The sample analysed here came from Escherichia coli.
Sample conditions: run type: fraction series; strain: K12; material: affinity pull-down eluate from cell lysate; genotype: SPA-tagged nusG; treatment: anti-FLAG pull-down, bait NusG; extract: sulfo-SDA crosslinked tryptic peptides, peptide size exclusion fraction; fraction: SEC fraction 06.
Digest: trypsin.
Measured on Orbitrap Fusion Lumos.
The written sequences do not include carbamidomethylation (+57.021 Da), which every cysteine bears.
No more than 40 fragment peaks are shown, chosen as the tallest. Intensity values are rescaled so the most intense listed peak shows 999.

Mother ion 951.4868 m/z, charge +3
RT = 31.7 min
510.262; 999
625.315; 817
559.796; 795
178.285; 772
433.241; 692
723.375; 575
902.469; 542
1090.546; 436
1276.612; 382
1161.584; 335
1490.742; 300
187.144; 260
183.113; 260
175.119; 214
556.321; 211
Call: KLDVEAPHEVMLTIDASTGQNAVSQAK [fairly confident]
Modified residues: none; Mass error: -0.0 ppm; Explained intensity: 77%; Bond coverage: 9 of 26; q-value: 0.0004; Source protein: Signal recognition particle receptor FtsY (ftsY, P10121); Protein positions: 406-432; Species: Escherichia coli; Observed mass: 2851.439 Da
Explained peaks: 433.24 (y4); 510.26 (b9²⁺); 559.80 (b10²⁺); 625.32 (b11²⁺); 723.38 (b13-H2O²⁺); 902.47 (y9); 1090.55 (y11); 1161.58 (y12); 1276.61 (y13); 1490.74 (y15)